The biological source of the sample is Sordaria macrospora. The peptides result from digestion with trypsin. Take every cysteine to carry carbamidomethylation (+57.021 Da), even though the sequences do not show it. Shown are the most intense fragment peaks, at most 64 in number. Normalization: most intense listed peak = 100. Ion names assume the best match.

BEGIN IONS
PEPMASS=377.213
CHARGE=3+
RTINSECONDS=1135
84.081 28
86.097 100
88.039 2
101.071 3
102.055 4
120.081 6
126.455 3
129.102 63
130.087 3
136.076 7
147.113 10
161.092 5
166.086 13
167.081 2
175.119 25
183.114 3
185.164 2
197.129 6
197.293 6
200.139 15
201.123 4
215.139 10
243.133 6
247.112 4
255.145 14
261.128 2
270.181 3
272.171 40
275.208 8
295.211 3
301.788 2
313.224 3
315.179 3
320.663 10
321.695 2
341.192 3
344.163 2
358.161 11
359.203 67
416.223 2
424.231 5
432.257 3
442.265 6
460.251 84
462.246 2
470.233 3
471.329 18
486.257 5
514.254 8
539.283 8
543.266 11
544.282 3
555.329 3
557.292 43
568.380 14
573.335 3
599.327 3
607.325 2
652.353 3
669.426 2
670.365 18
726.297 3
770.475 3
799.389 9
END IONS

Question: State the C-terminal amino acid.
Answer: The residue is arginine (R).

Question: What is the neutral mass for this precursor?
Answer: First m/z − 1.00728, then × 3: 1128.617 Da.

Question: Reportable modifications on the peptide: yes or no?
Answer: No, none.

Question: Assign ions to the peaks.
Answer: {"imm L/I": 86.10, "y4": 460.25, "y3": 359.20, "b5": 557.29, "y2": 272.17, "imm K-NH3": 84.08, "y1": 175.12, "b2": 200.14, "y2-NH3": 255.15, "int. LED": 358.16, "int. LT": 215.14, "y7-H2O": 799.39, "b5-H2O": 539.28, "int. LE": 243.13, "b4": 442.27, "int. LT-H2O": 197.13, "int. KLED": 486.26, "imm E": 102.06, "y5-H2O": 555.33, "b3-H2O": 295.21, "y5": 573.34, "b2-NH3": 183.11, "b3": 313.22, "y3-H2O": 341.19, "imm D": 88.04}

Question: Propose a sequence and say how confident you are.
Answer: AKLEDLTSPR [almost certain, 99%]
Likely co-fragmented peptide: VM[Oxidation]LTTPPVKK, charge 3, m/z 377.23; its peaks: y1 147.11, b2 247.11, y2 275.21, y4 471.33, y5 568.38, y6 669.43, y7 770.48